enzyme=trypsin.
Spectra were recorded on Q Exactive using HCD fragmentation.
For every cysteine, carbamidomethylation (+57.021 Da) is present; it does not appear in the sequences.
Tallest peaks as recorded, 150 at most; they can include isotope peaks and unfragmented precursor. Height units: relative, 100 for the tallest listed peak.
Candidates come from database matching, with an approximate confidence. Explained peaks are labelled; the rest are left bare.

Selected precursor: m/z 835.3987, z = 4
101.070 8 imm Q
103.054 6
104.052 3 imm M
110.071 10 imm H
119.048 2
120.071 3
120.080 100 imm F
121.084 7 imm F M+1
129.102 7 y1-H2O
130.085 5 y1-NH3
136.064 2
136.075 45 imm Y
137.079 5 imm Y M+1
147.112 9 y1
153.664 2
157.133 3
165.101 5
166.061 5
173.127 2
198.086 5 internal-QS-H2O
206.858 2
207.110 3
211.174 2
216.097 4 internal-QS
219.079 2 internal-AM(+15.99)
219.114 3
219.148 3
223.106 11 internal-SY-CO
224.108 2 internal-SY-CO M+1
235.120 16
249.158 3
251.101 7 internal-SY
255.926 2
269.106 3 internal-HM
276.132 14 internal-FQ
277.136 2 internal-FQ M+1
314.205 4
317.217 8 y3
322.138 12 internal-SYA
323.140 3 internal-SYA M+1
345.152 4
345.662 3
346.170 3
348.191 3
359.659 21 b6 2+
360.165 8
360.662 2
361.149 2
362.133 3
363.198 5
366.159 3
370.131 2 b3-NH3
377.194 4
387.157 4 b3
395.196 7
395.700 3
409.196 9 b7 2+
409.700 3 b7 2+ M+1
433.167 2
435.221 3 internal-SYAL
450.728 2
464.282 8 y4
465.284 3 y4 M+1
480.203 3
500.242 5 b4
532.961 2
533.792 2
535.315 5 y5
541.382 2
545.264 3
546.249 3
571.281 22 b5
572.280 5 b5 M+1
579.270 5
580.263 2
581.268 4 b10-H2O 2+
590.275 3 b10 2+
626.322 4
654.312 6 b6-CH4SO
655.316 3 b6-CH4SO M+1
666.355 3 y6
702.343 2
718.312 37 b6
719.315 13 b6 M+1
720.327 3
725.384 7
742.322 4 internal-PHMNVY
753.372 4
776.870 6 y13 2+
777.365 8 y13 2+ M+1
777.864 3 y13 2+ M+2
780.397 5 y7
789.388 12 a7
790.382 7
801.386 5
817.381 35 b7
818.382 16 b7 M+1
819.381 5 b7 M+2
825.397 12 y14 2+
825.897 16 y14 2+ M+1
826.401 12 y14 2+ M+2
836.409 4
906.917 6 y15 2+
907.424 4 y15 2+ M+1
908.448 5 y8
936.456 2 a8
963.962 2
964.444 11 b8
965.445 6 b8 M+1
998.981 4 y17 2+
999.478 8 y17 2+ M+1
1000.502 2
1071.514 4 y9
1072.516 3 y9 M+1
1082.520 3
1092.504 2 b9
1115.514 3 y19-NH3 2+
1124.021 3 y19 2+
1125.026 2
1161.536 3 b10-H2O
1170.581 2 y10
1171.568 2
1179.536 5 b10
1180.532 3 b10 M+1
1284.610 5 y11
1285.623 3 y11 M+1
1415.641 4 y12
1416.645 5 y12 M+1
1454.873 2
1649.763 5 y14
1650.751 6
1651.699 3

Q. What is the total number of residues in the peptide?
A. Number of residues: 28.

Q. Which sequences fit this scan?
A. DRDIAM(+15.99)VFQSYALYPHMNVYQNMAFGLK, probability 0.99

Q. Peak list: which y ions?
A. y1, y3, y4, y5, y6, y7, y8, y9, y10, y11, y12, y13, y14, y15, y17 and y19.